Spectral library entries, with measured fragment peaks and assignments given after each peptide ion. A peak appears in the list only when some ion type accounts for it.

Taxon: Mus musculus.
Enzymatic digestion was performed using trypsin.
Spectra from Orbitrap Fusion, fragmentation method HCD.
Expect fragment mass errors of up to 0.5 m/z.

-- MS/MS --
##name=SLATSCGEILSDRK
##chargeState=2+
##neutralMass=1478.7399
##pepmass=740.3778
mass,intensity,Annotation
129.12,52,y1-H2O+
147.13,17,y1+
173.10,100,a2+
201.17,79,b2+
244.13,18,a3+
272.20,43,b3+
303.32,34,y2+
355.18,15,b4-H2O+
373.24,22,b4+
442.34,20,b5-H2O+
505.32,33,y4+
506.27,14,y4+ isotope
605.02,60,y11++
618.44,37,y5+
640.58,72,y12++
731.58,81,precursor-H2O++
860.50,21,y7+
917.52,44,y8+
918.54,30,y8+ isotope
1020.53,43,y9+
1021.58,30,y9+ isotope
1107.57,63,y10+
1108.56,39,y10+ isotope
1208.61,50,y11+
1209.65,33,y11+ isotope
1279.66,48,y12+
1280.65,40,y12+ isotope
How sure: almost certain